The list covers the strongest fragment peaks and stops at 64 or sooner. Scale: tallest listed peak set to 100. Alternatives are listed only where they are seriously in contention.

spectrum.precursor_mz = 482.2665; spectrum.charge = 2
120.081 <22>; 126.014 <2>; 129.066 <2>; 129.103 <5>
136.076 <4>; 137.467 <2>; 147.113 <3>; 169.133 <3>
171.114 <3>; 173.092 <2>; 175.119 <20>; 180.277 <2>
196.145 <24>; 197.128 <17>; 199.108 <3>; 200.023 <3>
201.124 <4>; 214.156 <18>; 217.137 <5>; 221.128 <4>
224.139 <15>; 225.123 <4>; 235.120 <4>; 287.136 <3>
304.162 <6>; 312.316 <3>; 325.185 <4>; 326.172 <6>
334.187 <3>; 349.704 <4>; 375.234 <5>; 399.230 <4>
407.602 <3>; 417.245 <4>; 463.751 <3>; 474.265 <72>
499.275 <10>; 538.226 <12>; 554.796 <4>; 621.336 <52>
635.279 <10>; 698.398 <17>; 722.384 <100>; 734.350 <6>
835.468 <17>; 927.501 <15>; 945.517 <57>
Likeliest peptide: QLTFGIER, 0.99
PTMs: none | Formula: C43H70N12O13 | Theoretical neutral mass: 962.5185 Da | Intensity explained: 59% | Cleavages seen: 7 of 7 | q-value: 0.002 | Precursor neutral mass: 962.518 Da
Ions assigned: 120.081 -> immonium F, 171.114 -> int. GI, 175.119 -> y1, 214.156 -> a2, 224.139 -> b2-18, 225.123 -> b2-17, 287.136 -> y2-17, 304.162 -> y2, 325.185 -> b3-18, 326.172 -> b3-17, 417.245 -> y3, 474.265 -> y4, 621.336 -> y5, 722.384 -> y6, 835.468 -> y7

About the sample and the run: Species listed for the study: Spodoptera frugiperda and Trichoplusia ni. Recorded for this sample: strain: High Five; material: cells; extract: tryptic peptides, high pH reversed-phase prefractionated; method: MaxQuant Andromeda peak list, HCD FTMS. Digestion was done with trypsin. These are deconvoluted peaks, so an ion of higher charge, the precursor included, can appear at its 1+ m/z.